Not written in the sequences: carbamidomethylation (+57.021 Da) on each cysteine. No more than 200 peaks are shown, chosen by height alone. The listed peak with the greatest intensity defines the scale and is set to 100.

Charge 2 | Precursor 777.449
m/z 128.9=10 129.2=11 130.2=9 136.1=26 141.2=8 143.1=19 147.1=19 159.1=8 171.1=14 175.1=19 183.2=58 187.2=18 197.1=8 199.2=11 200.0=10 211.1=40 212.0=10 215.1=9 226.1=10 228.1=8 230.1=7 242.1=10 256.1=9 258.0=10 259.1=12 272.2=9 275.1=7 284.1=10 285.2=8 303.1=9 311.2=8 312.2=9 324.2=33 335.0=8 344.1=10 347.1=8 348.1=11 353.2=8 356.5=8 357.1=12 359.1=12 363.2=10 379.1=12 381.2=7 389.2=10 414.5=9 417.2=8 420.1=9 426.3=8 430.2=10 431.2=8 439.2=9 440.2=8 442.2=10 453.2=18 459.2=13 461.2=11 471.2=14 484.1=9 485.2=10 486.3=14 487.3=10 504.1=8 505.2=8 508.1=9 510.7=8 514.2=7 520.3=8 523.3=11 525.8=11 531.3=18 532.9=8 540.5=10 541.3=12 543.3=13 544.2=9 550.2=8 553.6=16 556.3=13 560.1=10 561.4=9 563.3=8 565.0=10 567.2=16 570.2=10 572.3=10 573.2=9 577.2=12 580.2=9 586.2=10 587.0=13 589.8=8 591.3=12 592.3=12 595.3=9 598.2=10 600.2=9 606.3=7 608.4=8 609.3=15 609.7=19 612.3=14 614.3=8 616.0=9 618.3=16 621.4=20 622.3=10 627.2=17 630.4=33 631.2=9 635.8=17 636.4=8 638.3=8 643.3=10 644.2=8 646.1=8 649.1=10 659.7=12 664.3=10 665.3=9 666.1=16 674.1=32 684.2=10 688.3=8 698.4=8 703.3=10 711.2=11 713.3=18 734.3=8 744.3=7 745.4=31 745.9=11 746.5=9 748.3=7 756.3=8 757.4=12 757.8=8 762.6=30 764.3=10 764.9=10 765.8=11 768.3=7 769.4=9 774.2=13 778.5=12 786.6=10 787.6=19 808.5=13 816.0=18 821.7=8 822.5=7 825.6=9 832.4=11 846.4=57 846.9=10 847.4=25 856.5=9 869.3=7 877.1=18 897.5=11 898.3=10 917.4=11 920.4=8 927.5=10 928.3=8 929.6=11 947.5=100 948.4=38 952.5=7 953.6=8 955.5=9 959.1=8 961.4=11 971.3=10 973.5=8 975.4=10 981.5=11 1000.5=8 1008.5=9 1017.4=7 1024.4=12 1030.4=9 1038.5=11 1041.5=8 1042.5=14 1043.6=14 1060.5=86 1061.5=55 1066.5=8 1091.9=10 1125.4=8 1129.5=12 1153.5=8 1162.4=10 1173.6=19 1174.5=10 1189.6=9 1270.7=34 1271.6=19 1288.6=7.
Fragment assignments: 947.5: y9, 1060.5: y10, 846.4: y8, 1061.5: y10 13C, 948.4: y9 13C, 1270.7: y12, 630.4: y6, 745.4: y7, 1271.6: y12 13C, 1173.6: y11, 143.1: a2, 175.1: y1, 531.3: y5, 171.1: b2, 612.3: y6-18, 359.1: y3, 284.1: b3, 1174.5: y11 13C, 430.2: y4, 363.2: b4-18, 256.1: a3, 272.2: y2, 353.2: a4, 768.3: p-18(2+), 381.2: b4, 514.2: y5-17
Candidate: LGIPILTTDVTASPR, probability 99%
Calculated mass: 1552.8825 Da
Intensity explained: 25%
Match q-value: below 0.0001
Source protein: AMP-dependent synthetase and ligase (Tery_3820, Q10Y10)
Location: 1224-1238
Observed mass: 1552.883 Da
Stretches of unproven order: L1-G2

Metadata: The sample was taken from Trichodesmium erythraeum IMS101. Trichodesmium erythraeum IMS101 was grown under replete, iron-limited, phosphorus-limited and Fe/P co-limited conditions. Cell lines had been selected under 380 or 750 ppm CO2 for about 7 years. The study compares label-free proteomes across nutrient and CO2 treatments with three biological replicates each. The sample: strain: IMS101. Enzyme used for proteolysis: trypsin. Data acquired on Orbitrap Fusion. Fragments were measured at unit resolution, so match them within 0.5 m/z.